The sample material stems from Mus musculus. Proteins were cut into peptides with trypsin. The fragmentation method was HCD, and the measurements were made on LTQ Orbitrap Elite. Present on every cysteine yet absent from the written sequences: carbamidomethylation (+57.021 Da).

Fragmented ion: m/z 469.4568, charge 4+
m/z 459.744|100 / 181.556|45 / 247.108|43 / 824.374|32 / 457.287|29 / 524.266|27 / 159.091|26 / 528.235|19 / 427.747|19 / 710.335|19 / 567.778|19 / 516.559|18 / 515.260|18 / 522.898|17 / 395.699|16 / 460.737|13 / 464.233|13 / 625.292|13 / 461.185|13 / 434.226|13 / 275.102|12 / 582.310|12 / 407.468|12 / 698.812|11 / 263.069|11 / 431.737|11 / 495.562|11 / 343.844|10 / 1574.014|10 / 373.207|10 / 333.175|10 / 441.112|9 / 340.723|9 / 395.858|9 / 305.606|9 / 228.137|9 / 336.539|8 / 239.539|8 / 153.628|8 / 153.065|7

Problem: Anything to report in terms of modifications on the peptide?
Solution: Yes, it bears oxidation on M4 and oxidation on M10.

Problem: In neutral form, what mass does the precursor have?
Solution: It is 1873.798 Da, since (m/z − 1.00728) × 4 gives that value.

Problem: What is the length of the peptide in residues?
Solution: Its length is 15 residues.

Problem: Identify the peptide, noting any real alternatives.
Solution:
  EYWM(ox)DSEGEM(ox)KPGRK, confident

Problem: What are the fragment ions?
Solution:
* 159.091 = W immonium
* 263.069 = internal M(ox)D
* 275.102 = b2-H2O
* 427.747 = y8-CH4SO(2+)
* 457.287 = y4
* 459.744 = y8(2+)
* 461.185 = b3-H2O
* 515.260 = y9-H2O(2+)
* 524.266 = y9(2+)
* 528.235 = y13(3+)
* 567.778 = y10(2+)
* 625.292 = y11(2+)
* 698.812 = y12(2+)

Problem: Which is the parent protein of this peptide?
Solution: Activated RNA polymerase II transcriptional coactivator p15 (Sub1, P11031), residues 87 to 101.

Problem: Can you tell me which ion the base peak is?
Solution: For m/z 459.744, the assignment is y8(2+): the last 8 residues (GEMKPGRK), charge 2+.

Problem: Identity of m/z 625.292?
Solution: At m/z 625.292 the ion is y11(2+), which denotes the last 11 residues (DSEGEMKPGRK), charge 2+.